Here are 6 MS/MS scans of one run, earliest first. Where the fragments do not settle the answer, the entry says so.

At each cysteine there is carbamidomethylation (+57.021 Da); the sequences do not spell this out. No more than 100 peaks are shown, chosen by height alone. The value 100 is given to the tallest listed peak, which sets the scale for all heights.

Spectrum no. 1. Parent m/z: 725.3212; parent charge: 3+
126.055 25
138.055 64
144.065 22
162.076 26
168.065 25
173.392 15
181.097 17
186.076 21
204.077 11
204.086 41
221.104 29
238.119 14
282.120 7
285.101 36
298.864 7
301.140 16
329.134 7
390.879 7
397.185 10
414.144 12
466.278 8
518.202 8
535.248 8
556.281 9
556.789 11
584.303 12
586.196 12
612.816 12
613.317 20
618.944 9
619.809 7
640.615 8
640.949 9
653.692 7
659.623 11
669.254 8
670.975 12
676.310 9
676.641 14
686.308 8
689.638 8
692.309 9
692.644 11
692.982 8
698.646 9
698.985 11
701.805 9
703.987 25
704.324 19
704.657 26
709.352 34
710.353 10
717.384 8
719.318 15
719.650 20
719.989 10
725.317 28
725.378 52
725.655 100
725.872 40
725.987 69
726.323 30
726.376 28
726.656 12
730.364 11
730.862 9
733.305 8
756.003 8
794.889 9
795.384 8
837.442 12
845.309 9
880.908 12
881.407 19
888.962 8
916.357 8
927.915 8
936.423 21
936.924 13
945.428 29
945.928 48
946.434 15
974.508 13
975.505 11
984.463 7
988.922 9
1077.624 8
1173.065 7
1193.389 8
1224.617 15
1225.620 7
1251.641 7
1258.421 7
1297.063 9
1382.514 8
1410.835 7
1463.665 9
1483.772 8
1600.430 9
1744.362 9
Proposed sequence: M[+15.9949]HEGDEGPGHHHKPGLGEGT[-18.0106]P (confidence 0.30)
Ion assignments: 709.352 y8, 837.442 y9, 974.508 y10, 556.281 y11^2, 730.364 y15^2, 794.889 y16^2, 880.908 y18^2, 945.428 y19^2, 676.310 y20^3, 285.101 b2, 414.144 b3, 586.196 b5, 669.254 b12^2, 733.305 b13^2, 181.097 y2-H2O, 238.119 y3-H2O, 936.423 y19-H2O^2, 221.104 b2-CH4SO, 703.987 prec-CH4SO^3, 719.318 prec-H2O^3, 725.317 prec^3, 676.641 y20^3 13C, 704.324 prec-CH4SO^3 13C, 704.657 prec-CH4SO^3 13C2, 710.353 y8 13C, 719.650 prec-H2O^3 13C, 719.989 prec-H2O^3 13C2, 730.862 y15^2 13C, 795.384 y16^2 13C, 881.407 y18^2 13C, 936.924 y19-H2O^2 13C, 945.928 y19^2 13C, 946.434 y19^2 13C2, 975.505 y10 13C

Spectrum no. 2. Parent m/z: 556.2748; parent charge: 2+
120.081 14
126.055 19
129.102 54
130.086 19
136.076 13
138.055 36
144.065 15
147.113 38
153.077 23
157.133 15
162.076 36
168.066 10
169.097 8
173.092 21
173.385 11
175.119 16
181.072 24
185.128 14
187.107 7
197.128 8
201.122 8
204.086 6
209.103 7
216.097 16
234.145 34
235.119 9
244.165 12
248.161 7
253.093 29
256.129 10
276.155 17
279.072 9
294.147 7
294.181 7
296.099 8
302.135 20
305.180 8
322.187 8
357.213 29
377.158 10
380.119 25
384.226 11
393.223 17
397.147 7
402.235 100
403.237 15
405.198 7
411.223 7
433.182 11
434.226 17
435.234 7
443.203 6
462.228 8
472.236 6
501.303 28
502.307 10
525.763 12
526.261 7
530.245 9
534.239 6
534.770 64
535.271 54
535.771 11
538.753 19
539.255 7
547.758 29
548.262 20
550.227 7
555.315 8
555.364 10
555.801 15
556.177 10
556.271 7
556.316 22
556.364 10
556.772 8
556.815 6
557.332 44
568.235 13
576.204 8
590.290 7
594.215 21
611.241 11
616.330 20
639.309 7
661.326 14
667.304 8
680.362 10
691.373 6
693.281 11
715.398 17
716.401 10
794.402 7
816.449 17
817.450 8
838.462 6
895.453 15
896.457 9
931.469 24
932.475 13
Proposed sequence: [+43.0058]-HDTVDVPASK (confidence 0.90)
Calculated mass: 1110.5306 Da; Mass error: +4.0 ppm; Intensity explained: 36%; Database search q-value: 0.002; Order not shown by the fragments: none
Ion assignments: 147.113 y1, 234.145 y2, 305.180 y3, 402.235 y4, 501.303 y5, 616.330 y6, 715.398 y7, 816.449 y8, 931.469 y9, 181.072 b1, 296.099 b2, 397.147 b3, 611.241 b5, 129.102 y1-H2O, 130.086 y1-NH3, 384.226 y4-H2O, 153.077 a1, 547.758 prec-NH3^2, 556.271 prec^2, 256.129 internal PAS, 411.223 internal VDVP, 403.237 y4 13C, 502.307 y5 13C, 548.262 prec-NH3^2 13C, 556.772 prec^2 13C, 716.401 y7 13C, 817.450 y8 13C, 932.475 y9 13C

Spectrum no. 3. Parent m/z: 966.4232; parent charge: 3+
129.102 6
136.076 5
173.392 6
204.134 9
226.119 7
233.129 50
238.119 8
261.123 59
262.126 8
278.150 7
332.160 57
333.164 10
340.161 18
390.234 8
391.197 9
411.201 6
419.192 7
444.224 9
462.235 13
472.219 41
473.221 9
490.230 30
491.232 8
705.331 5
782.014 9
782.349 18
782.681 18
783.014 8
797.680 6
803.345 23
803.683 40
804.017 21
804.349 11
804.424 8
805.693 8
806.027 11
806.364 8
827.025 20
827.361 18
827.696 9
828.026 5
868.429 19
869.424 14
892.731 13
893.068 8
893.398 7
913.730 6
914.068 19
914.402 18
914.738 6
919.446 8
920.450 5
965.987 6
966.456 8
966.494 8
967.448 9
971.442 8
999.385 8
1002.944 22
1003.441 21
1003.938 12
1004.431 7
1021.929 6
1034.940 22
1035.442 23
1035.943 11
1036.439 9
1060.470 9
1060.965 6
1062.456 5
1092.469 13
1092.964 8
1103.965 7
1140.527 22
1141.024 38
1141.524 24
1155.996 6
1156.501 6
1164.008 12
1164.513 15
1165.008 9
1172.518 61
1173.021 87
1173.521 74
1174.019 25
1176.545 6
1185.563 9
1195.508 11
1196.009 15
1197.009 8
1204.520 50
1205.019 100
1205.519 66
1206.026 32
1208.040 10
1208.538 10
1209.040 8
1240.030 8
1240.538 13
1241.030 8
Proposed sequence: GTPYAPGANPENGMDSHGM[+31.9898]LPSM[+15.9949]FSVGK (confidence 0.25); else GTPYAPGANPENGM[+31.9898]DSHGMLPSM[+15.9949]FSVGK (confidence 0.10)
Ion assignments (best match): 204.134 y2, 390.234 y4, 868.429 y8, 1034.940 y19^2, 1155.996 y22^2, 1204.520 y23^2, 1240.030 y24^2, 913.730 y26^3, 419.192 b4, 490.230 b5, 129.102 y1-H2O, 804.424 y8-CH4SO, 1002.944 y19-CH4SO^2, 1172.518 y23-CH4SO^2, 1195.508 y23-H2O^2, 1208.040 y24-CH4SO^2, 238.119 b3-H2O, 472.219 b5-H2O, 391.197 a4, 462.235 a5, 226.119 internal APG, 332.160 internal PYA, 340.161 internal PGAN, 136.076 Imm-Y, 333.164 internal PYA 13C, 473.221 b5-H2O 13C, 491.232 b5 13C, 914.068 y26^3 13C, 914.402 y26^3 13C2, 914.738 y26^3 13C3, 1003.441 y19-CH4SO^2 13C, 1003.938 y19-CH4SO^2 13C2, 1035.442 y19^2 13C, 1035.943 y19^2 13C2, 1036.439 y19^2 13C3, 1156.501 y22^2 13C, 1173.021 y23-CH4SO^2 13C, 1173.521 y23-CH4SO^2 13C2, 1174.019 y23-CH4SO^2 13C3, 1196.009 y23-H2O^2 13C, 1205.019 y23^2 13C, 1205.519 y23^2 13C2, 1206.026 y23^2 13C3, 1208.538 y24-CH4SO^2 13C, 1209.040 y24-CH4SO^2 13C2, 1240.538 y24^2 13C, 1241.030 y24^2 13C2

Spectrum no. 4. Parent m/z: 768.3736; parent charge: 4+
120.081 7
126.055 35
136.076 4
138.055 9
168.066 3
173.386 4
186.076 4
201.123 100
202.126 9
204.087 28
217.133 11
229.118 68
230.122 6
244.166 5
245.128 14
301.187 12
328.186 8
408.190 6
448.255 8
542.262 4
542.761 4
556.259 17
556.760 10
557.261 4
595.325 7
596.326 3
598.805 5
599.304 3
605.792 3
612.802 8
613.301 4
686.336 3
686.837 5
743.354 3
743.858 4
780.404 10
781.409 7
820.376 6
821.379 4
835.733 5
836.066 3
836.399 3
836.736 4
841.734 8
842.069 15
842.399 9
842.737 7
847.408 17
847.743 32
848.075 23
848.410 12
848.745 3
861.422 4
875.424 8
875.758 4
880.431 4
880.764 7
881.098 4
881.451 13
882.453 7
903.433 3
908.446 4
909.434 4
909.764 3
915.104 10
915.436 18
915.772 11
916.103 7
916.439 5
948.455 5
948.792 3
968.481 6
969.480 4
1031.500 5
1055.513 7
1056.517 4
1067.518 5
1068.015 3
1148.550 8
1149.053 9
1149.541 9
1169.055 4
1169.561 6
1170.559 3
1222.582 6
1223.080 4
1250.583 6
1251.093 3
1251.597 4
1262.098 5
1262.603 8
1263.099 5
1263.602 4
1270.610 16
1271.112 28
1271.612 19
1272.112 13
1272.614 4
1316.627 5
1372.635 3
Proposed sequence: unknown

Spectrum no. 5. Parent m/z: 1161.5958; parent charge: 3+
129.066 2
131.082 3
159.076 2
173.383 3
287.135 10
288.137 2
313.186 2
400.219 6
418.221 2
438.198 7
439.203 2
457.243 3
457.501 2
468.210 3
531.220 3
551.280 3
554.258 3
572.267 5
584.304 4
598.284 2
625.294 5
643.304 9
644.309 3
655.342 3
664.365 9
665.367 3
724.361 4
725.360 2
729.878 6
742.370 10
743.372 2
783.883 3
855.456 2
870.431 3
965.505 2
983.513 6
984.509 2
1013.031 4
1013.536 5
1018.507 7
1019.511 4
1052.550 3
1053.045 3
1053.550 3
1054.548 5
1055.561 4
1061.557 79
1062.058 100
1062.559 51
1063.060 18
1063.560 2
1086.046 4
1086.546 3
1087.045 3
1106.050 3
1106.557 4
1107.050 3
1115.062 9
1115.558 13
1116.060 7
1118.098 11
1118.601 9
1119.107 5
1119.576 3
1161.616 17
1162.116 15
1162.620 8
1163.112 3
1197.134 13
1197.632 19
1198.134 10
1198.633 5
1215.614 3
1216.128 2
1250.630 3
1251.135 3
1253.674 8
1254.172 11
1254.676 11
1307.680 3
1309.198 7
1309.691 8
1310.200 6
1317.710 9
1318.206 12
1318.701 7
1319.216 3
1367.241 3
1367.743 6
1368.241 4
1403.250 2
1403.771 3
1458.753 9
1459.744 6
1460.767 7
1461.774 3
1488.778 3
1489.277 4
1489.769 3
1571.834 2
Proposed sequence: SAQLGDAVQLASLPPAGDILPNKTP[+15.9949]CYITGWGR (confidence 0.10); else SAQLGDAVQLASLPPAGDILPNKTPCYITGW[+15.9949]GR (confidence 0.10); else SAQLGDAVQLASLPPAGDILP[+15.9949]NKTPCYITGWGR (confidence 0.10)
Ion assignments (best match): 418.221 y3, 1115.062 y20^2, 1250.630 y23^2, 159.076 b2, 287.135 b3, 400.219 b4, 457.243 b5, 572.267 b6, 643.304 b7, 742.370 b8, 870.431 b9, 983.513 b10, 1054.548 b11, 1106.050 y20-H2O^2, 554.258 b6-H2O, 625.294 b7-H2O, 724.361 b8-H2O, 965.505 b10-H2O, 131.082 a2, 313.186 internal AQL, 438.198 internal PPAGD, 551.280 internal PPAGDI, 288.137 b3 13C, 439.203 internal PPAGD 13C, 644.309 b7 13C, 725.360 b8-H2O 13C, 743.372 b8 13C, 984.509 b10 13C, 1106.557 y20-H2O^2 13C, 1107.050 y20-H2O^2 13C2, 1115.558 y20^2 13C, 1116.060 y20^2 13C2, 1251.135 y23^2 13C

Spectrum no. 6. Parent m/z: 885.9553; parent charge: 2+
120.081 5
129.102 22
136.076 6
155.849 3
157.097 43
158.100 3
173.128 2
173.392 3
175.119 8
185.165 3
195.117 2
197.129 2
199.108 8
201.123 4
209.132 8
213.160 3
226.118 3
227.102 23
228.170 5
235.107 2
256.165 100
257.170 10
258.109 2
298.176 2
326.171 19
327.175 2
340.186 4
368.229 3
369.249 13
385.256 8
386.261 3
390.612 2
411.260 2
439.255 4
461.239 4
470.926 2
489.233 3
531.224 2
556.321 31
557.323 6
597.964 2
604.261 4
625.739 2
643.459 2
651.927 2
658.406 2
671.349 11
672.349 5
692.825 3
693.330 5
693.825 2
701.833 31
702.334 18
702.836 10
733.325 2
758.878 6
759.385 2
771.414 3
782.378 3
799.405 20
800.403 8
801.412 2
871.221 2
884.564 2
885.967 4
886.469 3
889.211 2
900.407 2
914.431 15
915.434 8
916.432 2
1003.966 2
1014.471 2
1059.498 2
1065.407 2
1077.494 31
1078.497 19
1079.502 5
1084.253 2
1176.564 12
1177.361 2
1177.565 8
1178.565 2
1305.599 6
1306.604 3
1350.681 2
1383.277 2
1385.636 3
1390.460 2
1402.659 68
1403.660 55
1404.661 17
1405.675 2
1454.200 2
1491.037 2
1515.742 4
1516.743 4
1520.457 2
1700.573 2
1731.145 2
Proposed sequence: [+43.0058]-LVLPEVYDQDGNPLR (confidence 0.90)
Calculated mass: 1769.8948 Da; Mass error: +0.7 ppm; Intensity explained: 85%; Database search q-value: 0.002; Order not shown by the fragments: G11-N12, P13-L14
Ion assignments: 175.119 y1, 385.256 y3, 556.321 y5, 671.349 y6, 799.405 y7, 914.431 y8, 1077.494 y9, 1176.564 y10, 1305.599 y11, 1402.659 y12, 701.833 y12^2, 1515.742 y13, 157.097 b1, 256.165 b2, 369.249 b3, 368.229 y3-NH3, 782.378 y7-NH3, 1385.636 y12-NH3, 692.825 y12-H2O^2, 129.102 a1, 228.170 a2, 185.165 internal VL-CO, 199.108 internal PE-CO, 213.160 internal VL, 227.102 internal PE, 326.171 internal PEV, 340.186 internal LPE, 439.255 internal VLPE, 489.233 internal PEVY, 604.261 internal PEVYD, 136.076 Imm-Y, 158.100 b1 13C, 257.170 b2 13C, 327.175 internal PEV 13C, 386.261 y3 13C, 557.323 y5 13C, 672.349 y6 13C, 702.334 y12^2 13C, 702.836 y12^2 13C2, 800.403 y7 13C, 801.412 y7 13C2, 915.434 y8 13C, 916.432 y8 13C2, 1078.497 y9 13C, 1079.502 y9 13C2, 1177.565 y10 13C, 1178.565 y10 13C2, 1306.604 y11 13C, 1403.660 y12 13C, 1404.661 y12 13C2, 1405.675 y12 13C3, 1516.743 y13 13C

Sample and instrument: Experimental condition: organism: human gut microbiota; material: fecal microbes (stool). The peptides result from digestion with trypsin. The instrument in this experiment was Orbitrap Fusion; ions were fragmented by HCD.